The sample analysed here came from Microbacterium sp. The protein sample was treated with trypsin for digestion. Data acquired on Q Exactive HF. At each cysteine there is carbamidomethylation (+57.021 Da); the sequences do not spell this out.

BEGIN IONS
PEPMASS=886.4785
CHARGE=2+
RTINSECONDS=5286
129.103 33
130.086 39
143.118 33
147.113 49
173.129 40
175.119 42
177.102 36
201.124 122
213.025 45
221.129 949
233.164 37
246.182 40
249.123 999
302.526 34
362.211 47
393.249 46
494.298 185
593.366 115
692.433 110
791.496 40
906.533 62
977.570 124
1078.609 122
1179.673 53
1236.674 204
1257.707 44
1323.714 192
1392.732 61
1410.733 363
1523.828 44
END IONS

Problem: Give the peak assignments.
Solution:
- 147.113: y1 +K
- 246.182: y2 +V
- 393.249: y3 +F
- 494.298: y4 +T
- 593.366: y5 +V
- 692.433: y6 +V
- 791.496: y7 +V
- 906.533: y8 +D
- 977.570: y9 +A
- 1078.609: y10 +T
- 1179.673: y11 +T
- 1236.674: y12 +G
- 1323.714: y13 +S
- 1410.733: y14 +S
- 1523.828: y15 +I
- 249.123: b2 +TF
- 362.211: b3 +I
- 129.103: y1-H2O
- 130.086: y1-NH3
- 1392.732: y14-H2O
- 221.129: a2
- 173.129: IS-CO internal
- 201.124: IS internal

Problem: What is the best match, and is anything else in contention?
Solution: TFISSGTTADVVVTFVK
ID confidence: 99%

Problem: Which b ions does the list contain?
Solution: b2 and b3.

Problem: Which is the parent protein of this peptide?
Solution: Acyl-CoA dehydrogenase family protein (PWF71_02580, A0AAJ6APV2, Microbacterium maritypicum), residues 160 to 176 (not unique: other genes encoding it, 2).

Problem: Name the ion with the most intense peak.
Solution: m/z 249.123, ion b2, the first 2 residues (TF), charge 1+.

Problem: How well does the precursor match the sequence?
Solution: Error +1.2 ppm vs. calculated m/z 886.4775.